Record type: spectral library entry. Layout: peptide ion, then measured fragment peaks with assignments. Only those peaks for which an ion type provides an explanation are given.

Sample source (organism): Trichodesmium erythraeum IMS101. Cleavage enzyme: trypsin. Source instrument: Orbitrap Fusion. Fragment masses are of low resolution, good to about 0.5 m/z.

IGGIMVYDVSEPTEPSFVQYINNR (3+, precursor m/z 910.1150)
    171.07; 17 "b2+"
    228.12; 23 "b3+"
    313.19; 14 "a4+"
    403.15; 39 "y3+"
    404.22; 10 "y3+ isotope"
    444.20; 18 "a5+"
    516.20; 30 "y4+"
    517.34; 11 "y4+ isotope"
    527.27; 14 "y8++"
    543.29; 12 "a6+"
    571.30; 15 "b6+"
    619.28; 13 "y10++"
    679.32; 67 "y5+"
    680.29; 17 "y5+ isotope"
    790.34; 14 "y6-NH3+"
    807.36; 81 "y6+"
    808.40; 43 "y6+ isotope"
    849.35; 11 "b8+"
    906.42; 52 "y7+"
    907.43; 24 "y7+ isotope"
    1053.46; 25 "y8+"
    1054.54; 20 "y8+ isotope"
    1123.51; 12 "y9-NH3+"
    1140.49; 28 "y9+"
    1141.56; 20 "y9+ isotope"
    1220.56; 11 "b22++ or y10-NH3+"
    1237.57; 100 "y10+"
    1238.57; 90 "y10+ isotope"
Conf.: 99%

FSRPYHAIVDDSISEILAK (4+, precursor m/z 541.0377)
    136.08; 10 "immonium Y"
    147.06; 16 "y1+"
    217.07; 17 "b2-H2O+"
    218.20; 22 "y2+"
    331.19; 21 "y3+"
    394.62; 36 "b6++"
    430.18; 100 "b7++"
    444.29; 28 "y4+"
    486.68; 36 "b8++"
    536.24; 22 "b9++"
    573.24; 11 "y5+"
    593.75; 25 "b10++"
    651.26; 42 "b5+ or b11++"
    660.33; 75 "y6+"
    661.36; 23 "y6+ isotope"
    694.76; 22 "b12++"
    788.33; 22 "b6+"
    789.41; 11 "b6+ isotope"
    831.34; 13 "a7+"
    859.38; 27 "b7+ or b15++"
    944.46; 9 "a8+"
    972.47; 12 "b8+ or b17++"
Conf.: 99%